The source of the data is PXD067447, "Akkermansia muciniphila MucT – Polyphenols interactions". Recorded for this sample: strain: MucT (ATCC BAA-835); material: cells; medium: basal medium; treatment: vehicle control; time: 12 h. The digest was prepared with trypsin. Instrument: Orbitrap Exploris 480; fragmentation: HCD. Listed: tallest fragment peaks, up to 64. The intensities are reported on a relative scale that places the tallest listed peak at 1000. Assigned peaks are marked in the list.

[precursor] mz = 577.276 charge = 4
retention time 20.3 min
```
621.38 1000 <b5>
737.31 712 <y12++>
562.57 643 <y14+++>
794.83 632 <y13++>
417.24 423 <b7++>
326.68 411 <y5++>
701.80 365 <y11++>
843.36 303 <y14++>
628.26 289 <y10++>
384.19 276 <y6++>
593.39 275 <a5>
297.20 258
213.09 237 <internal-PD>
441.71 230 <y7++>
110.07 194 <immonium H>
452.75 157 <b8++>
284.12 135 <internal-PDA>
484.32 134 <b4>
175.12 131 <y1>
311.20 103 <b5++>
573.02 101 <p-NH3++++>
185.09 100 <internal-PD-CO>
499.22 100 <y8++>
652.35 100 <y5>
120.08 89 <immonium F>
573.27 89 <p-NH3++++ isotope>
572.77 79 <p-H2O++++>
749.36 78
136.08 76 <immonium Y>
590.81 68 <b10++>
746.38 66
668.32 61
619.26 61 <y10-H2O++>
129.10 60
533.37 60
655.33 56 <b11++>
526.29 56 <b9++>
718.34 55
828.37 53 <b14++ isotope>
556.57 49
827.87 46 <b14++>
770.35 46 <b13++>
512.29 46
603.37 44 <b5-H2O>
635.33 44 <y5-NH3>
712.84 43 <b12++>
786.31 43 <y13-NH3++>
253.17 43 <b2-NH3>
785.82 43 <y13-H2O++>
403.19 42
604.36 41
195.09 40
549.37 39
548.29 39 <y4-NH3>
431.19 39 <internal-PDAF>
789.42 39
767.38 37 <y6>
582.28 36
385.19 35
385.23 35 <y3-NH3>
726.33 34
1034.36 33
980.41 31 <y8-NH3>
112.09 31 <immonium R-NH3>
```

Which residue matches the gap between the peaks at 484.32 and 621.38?
The gap equals 137.06 and corresponds to histidine (H), which has a residue mass of 137.06.

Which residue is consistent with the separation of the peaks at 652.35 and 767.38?
With a residue mass of 115.03, aspartate (D) matches the gap of 115.03.

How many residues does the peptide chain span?
The peptide has 19 residues.

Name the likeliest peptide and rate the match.
LRLTHPDAFEEDDDSYARR, probability 99%

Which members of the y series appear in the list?
y1, y5, y6, y7, y8, y10, y11, y12, y13 and y14.